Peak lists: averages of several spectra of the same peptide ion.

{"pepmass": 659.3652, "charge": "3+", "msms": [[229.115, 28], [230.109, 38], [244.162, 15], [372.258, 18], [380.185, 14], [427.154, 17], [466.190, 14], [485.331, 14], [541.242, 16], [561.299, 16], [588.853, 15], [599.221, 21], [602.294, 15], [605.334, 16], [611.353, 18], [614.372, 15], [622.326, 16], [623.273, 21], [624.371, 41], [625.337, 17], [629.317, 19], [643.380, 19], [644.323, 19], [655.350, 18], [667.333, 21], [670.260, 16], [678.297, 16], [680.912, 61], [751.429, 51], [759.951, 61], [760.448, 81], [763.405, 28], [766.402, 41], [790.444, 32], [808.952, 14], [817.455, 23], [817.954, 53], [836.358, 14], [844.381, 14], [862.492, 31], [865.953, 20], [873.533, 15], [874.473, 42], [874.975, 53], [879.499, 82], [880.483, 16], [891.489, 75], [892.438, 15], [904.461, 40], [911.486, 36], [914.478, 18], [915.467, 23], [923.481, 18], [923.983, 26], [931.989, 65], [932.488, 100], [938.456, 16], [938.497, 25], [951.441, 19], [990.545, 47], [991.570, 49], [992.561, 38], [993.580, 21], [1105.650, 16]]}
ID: LN(+0.98)NN(+0.98)GTLAALLQHELKPK
Conf.: 0.90
Could also be: LNN(+0.98)N(+0.98)GTLAALLQHELKPK (0.10)
Positional isomers that this scan does not fully resolve.
Modifications: deamidation on N2 and deamidation on N4
Stretches of unproven order: G5-T6
Peak labels under the best match: 229.12 b2 | 244.16 y2 | 372.26 y3 | 380.19 HEL internal | 485.33 y4 | 588.85 y10^2 | 599.22 b6-NH3 | 614.37 y5 | 624.37 y11^2 | 680.91 y12^2 | 751.43 y6 | 759.95 y14^2 | 760.45 y14^2+i | 808.95 y15-NH3^2 | 817.46 y15^2 | 862.49 y7-NH3 | 865.95 y16-NH3^2 | 874.47 y16^2 | 874.98 y16^2+i | 879.50 y7 | 915.47 b17^2 | 923.48 y17-NH3^2 | 923.98 y17-NH3^2+i | 931.99 y17^2 | 932.49 y17^2+i | 992.56 y8 | 993.58 y8+i | 1105.65 y9

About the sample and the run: Material from Zea mays was analysed. Precursors were fragmented using CID.